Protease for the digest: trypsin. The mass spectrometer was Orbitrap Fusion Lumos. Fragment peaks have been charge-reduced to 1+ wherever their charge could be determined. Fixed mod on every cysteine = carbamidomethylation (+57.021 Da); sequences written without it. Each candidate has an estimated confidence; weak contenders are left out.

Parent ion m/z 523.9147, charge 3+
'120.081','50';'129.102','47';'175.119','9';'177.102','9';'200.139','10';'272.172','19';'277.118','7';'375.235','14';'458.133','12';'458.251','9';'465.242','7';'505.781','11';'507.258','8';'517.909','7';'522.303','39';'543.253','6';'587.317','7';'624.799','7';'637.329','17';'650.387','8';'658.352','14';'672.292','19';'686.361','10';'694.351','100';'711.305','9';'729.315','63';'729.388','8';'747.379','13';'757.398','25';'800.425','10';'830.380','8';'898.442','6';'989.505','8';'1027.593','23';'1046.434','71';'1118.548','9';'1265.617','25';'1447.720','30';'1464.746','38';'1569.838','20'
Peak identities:
| m/z | ion |
|---|---|
| 175.119 | y1 |
| 375.235 | y3 |
| 522.303 | y4 |
| 637.329 | y5 |
| 694.351 | y6 |
| 898.442 | y8 |
| 543.253 | b5 |
| 672.292 | b6 |
| 729.315 | b7 |
| 711.305 | b7-H2O |
| 517.909 | parent-H2O+++ |
| 120.081 | imm F |
Suggested sequence: EREAGEGFGDFTVR
Chance of being right: 0.99
PTMs: none
Elemental formula: C67H100N20O24
Error: +0.2 ppm
Intensity explained: 42%
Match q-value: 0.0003
Order taken from the database: E1-G5, T12-V13